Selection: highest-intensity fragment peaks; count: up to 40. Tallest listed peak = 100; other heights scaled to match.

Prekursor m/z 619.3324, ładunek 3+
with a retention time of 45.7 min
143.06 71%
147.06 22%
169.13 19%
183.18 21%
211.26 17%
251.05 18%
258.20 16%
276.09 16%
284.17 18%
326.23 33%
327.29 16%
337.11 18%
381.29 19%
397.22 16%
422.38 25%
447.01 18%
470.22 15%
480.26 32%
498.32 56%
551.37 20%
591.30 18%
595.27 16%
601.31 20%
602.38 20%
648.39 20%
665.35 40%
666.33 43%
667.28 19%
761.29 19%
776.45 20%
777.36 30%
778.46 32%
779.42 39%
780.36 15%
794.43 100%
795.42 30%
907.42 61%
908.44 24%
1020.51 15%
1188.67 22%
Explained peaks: 143.06: a2+, 147.06: y1+, 258.20: y2-NH3+, 276.09: y4++, 284.17: b6++, 381.29: b4+, 422.38: y3+, 551.37: y4+, 595.27: y10++, 648.39: y5-NH3+, 665.35: y5+, 776.45: y6-H2O+, 777.36: y6-NH3+, 794.43: y6+, 795.42: y6+ isotope, 907.42: y7+, 908.44: y7+ isotope, 1020.51: y8+, 1188.67: y10+
Candidate: GLPLDATPALLENEFQK
Estimated probability: 0.99
Alternative assignments: n/a
Modified residues: none | Chemical formula: C84H134N20O27 | Mass error: +1.4 ppm | Share of listed intensity explained: 54% | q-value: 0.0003 | Neutral mass: 1854.975 Da | Order not shown by the fragments: G1-L4, D5-A6, P8-A9, F15-Q16

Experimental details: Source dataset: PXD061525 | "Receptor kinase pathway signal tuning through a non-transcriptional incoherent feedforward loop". Organism of origin: Arabidopsis thaliana. Anti-GFP immunoprecipitation of MAKR5-GFP, SDS-PAGE, in-gel trypsin digestion (5 lane slices for shotgun, or MAKR5 band for phospho analysis); nano-LC C18 on an Orbitrap Fusion, DDA top speed, HCD, ion-trap MS2. Proteolytic enzyme: trypsin. Instrument = Orbitrap Fusion. Fragment masses are of low resolution, good to about 0.5 m/z.